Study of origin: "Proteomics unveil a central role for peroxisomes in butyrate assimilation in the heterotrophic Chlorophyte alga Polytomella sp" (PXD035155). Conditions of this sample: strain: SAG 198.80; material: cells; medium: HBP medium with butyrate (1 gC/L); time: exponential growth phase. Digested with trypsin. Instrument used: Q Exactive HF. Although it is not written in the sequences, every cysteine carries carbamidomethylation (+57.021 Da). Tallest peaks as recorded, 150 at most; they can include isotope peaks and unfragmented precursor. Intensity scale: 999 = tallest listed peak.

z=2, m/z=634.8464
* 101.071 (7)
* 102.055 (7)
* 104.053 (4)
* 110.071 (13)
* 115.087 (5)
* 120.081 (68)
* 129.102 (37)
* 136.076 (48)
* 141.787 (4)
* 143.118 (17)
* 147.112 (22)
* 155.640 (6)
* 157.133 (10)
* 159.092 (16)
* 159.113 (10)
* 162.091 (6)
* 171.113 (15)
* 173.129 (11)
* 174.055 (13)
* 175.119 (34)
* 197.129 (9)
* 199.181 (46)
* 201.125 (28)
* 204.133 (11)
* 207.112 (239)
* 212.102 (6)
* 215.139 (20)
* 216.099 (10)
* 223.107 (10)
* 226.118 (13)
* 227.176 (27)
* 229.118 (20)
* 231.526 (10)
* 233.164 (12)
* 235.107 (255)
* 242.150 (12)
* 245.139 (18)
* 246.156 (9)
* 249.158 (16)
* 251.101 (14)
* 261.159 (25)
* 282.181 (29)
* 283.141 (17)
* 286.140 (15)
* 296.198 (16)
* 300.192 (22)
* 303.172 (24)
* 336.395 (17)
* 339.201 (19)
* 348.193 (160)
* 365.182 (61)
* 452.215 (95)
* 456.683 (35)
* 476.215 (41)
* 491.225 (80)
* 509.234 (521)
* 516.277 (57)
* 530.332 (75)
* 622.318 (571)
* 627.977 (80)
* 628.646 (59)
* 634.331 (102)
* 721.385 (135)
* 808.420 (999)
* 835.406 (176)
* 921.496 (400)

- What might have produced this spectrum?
  SFLISVLGSW[Dioxidation]K
Chance of being right: 90%

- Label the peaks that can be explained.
  120.081 (imm F); 129.102 (y1-H2O+); 143.118 (int. LG-CO); 147.112 (y1+); 159.092 (imm W); 171.113 (int. LG); 173.129 (int. IS-CO); 199.181 (int. LI-CO); 201.125 (int. IS); 207.112 (a2+); 227.176 (int. LI); 233.164 (int. FL-CO); 235.107 (b2+); 261.159 (int. FL); 282.181 (int. ISV-H2O); 300.192 (int. ISV); 348.193 (b3+); 365.182 (y2+); 452.215 (y3+); 476.215 (int. LGSW[Dioxidation]); 491.225 (y4-H2O+); 509.234 (y4+); 622.318 (y5+); 721.385 (y6+); 808.420 (y7+); 921.496 (y8+)

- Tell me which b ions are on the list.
  b2 and b3.

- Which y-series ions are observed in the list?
  y1, y2, y3, y4, y5, y6, y7 and y8.